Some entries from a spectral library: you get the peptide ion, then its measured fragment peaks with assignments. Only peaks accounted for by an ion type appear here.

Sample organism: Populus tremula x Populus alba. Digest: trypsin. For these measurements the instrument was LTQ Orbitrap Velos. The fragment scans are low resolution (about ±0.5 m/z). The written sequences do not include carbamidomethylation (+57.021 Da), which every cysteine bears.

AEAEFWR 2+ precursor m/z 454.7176
173.0	14	a(2)+
175.1	5	y(1)+
201.0	36	b(2)+
244.2	1	a(3)+
272.1	8	b(3)+
361.2	8	y(2)+
401.2	12	b(4)+
446.0	20	parent-H2O++
508.3	22	y(3)+
509.3	7	y(3)+ 13C
548.3	6	b(5)+
637.3	18	y(4)+
638.3	6	y(4)+ 13C
708.4	100	y(5)+
709.4	35	y(5)+ 13C
Certainty: very high, 99%

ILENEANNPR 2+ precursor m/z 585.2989
175.1	6	y(1)+
199.1	21	a(2)+
227.2	25	b(2)+
272.1	74	y(2)+
286.1	2	y(5)++
356.3	7	b(3)+
386.2	42	y(3)+
387.2	6	y(3)+ 13C
463.4	25	y(8)-H2O++
470.4	10	b(4)+
472.4	39	y(8)++
500.2	42	y(4)+
529.1	45	y(9)++
554.3	29	y(5)-NH3+
571.3	72	y(5)+
576.5	81	parent-H2O++
652.4	7	b(6)-H2O+
670.4	6	b(6)+
682.4	7	y(6)-H2O+
700.4	13	y(6)+
767.4	8	b(7)-NH3+
784.5	10	b(7)+
814.4	47	y(7)+
881.4	40	b(8)-NH3+
882.5	13	b(8)-NH3+ 13C
898.5	14	b(8)+
926.5	12	y(8)-NH3+
927.5	9	y(8)-NH3+ 13C
943.5	100	y(8)+
944.4	38	y(8)+ 13C
1056.6	5	y(9)+
1057.5	4	y(9)+ 13C
Certainty: very high, 99%